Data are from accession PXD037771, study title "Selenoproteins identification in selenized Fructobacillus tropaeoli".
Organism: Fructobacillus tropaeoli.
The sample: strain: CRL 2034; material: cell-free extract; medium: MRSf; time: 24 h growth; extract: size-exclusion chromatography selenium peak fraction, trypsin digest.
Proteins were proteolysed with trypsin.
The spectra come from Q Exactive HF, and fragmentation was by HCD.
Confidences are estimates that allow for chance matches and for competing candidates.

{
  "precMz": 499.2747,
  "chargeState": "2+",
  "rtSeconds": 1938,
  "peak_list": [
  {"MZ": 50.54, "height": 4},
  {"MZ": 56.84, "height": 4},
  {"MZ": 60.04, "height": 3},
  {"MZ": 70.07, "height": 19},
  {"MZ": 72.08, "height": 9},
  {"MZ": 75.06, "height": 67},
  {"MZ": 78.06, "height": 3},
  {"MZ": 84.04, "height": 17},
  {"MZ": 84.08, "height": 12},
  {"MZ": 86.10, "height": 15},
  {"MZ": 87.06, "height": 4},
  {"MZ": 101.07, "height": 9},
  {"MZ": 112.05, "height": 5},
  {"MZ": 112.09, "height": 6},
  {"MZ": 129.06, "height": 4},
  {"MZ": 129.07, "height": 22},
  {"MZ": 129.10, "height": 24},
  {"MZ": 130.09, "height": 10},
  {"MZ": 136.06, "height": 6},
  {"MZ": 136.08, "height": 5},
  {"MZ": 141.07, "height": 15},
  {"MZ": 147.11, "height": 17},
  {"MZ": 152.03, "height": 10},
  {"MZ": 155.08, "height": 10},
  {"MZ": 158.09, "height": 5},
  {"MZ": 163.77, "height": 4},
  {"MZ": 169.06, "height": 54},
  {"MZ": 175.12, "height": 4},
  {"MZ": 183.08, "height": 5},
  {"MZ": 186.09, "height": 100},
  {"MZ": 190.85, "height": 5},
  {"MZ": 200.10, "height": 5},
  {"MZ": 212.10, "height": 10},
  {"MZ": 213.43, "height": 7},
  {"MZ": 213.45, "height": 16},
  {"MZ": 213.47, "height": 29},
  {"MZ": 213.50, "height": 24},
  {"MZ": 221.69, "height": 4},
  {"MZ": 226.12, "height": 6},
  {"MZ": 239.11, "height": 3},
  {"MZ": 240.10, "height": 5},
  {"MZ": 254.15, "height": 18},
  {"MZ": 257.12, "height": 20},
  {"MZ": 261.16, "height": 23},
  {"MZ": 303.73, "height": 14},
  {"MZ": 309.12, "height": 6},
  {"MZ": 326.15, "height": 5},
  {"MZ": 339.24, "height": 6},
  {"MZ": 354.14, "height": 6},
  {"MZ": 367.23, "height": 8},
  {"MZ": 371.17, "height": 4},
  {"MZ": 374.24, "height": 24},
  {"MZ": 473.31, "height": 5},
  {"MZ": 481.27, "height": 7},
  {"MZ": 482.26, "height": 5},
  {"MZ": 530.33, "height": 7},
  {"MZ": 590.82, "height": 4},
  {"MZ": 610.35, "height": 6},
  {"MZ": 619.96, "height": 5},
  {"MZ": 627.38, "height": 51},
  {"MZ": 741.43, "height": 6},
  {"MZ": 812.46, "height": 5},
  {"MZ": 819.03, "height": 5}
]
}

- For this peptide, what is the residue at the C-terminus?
  K, lysine.

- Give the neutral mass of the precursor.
  It comes to 996.535 Da, via (m/z − 1.00728) × 2.

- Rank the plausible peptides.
  GQANPGVLNK, probability 0.99

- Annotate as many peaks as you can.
  70.07  imm(P)
72.08  imm(V)
84.04  imm(Q-17)
84.08  imm(K-17)
86.10  imm(L/I)
87.06  imm(N)
101.07  imm(Q)
129.10  y1-18
130.09  y1-17
147.11  y1
155.08  int. PG
158.09  a2
169.06  b2-17
186.09  b2
200.10  int. QA
212.10  int. NP
239.11  b3-18
240.10  b3-17
254.15  int. PGV
257.12  b3
261.16  y2
354.14  b4-17
367.23  int. PGVL
371.17  b4
374.24  y3
473.31  y4
530.33  y5
610.35  y6-17
627.38  y6
741.43  y7
812.46  y8

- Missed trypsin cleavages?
  No, none.

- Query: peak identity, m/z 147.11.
  The signal at m/z 147.11 corresponds to y1, namely the last residue (K), charge 1+.

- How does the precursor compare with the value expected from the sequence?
  The error is -0.4 ppm relative to the theoretical m/z of 499.2749.